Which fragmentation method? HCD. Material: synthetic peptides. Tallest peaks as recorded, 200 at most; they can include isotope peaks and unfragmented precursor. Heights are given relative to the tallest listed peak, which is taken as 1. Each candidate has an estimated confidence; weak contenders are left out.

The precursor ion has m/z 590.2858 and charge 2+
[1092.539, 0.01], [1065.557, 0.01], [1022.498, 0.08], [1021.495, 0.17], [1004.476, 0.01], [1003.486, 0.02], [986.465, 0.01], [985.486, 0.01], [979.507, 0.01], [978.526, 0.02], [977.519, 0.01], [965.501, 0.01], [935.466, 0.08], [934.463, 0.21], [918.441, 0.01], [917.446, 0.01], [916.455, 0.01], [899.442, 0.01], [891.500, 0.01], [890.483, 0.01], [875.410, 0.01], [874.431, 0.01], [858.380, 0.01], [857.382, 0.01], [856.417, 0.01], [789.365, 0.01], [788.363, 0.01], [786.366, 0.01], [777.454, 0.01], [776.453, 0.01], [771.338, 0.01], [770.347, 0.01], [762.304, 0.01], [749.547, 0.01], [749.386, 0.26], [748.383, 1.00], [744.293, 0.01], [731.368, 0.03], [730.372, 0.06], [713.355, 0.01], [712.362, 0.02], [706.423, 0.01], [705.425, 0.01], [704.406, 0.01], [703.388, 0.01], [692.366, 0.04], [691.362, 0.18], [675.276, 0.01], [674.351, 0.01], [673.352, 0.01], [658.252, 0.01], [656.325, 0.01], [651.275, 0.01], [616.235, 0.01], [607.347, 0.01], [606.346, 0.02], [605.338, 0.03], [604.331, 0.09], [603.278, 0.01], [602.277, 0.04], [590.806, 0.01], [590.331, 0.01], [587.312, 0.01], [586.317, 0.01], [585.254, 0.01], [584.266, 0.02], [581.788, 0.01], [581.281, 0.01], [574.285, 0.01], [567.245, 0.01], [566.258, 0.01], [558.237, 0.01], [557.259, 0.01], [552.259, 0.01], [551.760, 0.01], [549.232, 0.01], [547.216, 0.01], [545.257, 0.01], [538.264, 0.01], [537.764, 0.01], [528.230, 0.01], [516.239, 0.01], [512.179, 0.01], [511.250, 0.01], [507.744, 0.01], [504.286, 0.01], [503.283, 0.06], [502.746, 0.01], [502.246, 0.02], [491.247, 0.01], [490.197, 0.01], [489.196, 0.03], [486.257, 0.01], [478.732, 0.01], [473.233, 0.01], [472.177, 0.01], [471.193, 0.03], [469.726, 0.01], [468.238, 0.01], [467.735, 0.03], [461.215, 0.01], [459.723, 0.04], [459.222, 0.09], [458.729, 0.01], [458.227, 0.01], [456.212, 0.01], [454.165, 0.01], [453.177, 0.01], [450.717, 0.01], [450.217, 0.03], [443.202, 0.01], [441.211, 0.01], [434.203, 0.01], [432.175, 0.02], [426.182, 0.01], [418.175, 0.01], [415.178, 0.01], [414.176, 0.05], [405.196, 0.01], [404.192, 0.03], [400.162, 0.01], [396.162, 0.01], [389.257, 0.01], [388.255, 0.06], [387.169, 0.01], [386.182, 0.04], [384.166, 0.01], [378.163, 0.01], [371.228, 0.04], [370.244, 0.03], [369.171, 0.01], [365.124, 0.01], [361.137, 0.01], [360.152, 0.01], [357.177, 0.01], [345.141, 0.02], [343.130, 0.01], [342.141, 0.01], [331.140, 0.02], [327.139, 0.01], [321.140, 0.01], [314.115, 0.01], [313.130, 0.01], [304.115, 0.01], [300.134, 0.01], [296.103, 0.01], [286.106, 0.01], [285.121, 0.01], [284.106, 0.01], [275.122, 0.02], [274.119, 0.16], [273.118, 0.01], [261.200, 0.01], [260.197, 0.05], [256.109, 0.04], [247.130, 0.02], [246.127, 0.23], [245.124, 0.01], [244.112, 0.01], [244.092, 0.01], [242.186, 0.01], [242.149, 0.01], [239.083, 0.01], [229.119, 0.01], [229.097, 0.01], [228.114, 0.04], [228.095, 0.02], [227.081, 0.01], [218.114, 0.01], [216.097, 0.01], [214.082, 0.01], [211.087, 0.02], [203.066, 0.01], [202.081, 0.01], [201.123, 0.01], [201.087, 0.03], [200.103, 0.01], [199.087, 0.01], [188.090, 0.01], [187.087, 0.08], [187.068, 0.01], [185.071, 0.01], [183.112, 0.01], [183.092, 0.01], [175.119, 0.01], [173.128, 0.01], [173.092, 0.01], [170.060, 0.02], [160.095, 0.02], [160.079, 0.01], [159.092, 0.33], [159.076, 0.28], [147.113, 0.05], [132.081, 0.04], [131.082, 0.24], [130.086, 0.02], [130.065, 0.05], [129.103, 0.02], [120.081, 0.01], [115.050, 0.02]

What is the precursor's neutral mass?
1178.557 Da, the result of (m/z minus 1.00728) times 2.

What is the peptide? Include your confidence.
SASWGSTDQLK
Confidence: 99%

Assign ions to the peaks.
129.103 [y1-H2O]; 130.086 [y1-NH3]; 131.082 [a2]; 147.113 [y1]; 159.076 [b2]; 159.092 [immonium W]; 160.079 [b2 isotope]; 160.095 [immonium W isotope]; 216.097 [int. DQ-CO]; 218.114 [a3]; 228.095 [b3-H2O]; 242.149 [int. QL]; 242.186 [y2-H2O]; 244.092 [int. DQ]; 256.109 [int. SW-H2O]; 260.197 [y2]; 261.200 [y2 isotope]; 274.119 [int. SW]; 275.122 [int. SW isotope]; 304.115 [int. STD]; 313.130 [int. SWG-H2O]; 331.140 [int. SWG]; 345.141 [int. TDQ]; 357.177 [int. DQL]; 361.137 [int. GSTD]; 370.244 [y3-H2O]; 371.228 [y3-NH3]; 388.255 [y3]; 389.257 [y3 isotope]; 414.176 [b4-H2O]; 415.178 [b4-H2O isotope]; 418.175 [int. SWGS]; 432.175 [int. STDQ]; 458.227 [int. TDQL]; 458.729 [y8-H2O++]; 459.222 [y8-NH3++]; 459.723 [y8-NH3++ isotope]; 467.735 [y8++]; 468.238 [y8++ isotope]; 486.257 [y4-NH3]; 502.246 [y9-H2O++]; 502.746 [y9-H2O++ isotope]; 503.283 [y4]; 504.286 [y4 isotope]; 511.250 [y9++]; 537.764 [y10-H2O++]; 538.264 [y10-H2O++ isotope]; 581.281 [precursor-H2O++]; 581.788 [precursor-H2O++ isotope]; 586.317 [y5-H2O]; 604.331 [y5]; 605.338 [y5 isotope]; 606.346 [y5 2nd isotope]; 607.347 [y5 3rd isotope]; 673.352 [y6-H2O]; 674.351 [y6-H2O isotope]; 691.362 [y6]; 692.366 [y6 isotope]; 730.372 [y7-H2O]; 748.383 [y7]; 749.386 [y7 isotope]; 916.455 [y8-H2O]; 934.463 [y8]; 935.466 [y8 isotope]; 1003.486 [y9-H2O]; 1004.476 [y9-NH3]; 1021.495 [y9]; 1022.498 [y9 isotope]; 1092.539 [y10]

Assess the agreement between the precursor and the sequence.
The error is +0.2 ppm, given a calculated m/z of 590.2857.

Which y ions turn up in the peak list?
y1, y2, y3, y4, y5, y6, y7, y8, y9 and y10.

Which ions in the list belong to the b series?
b2.

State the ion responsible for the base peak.
The annotation at m/z 748.383 is y7, which stands for the last 7 residues (GSTDQLK), charge 1+.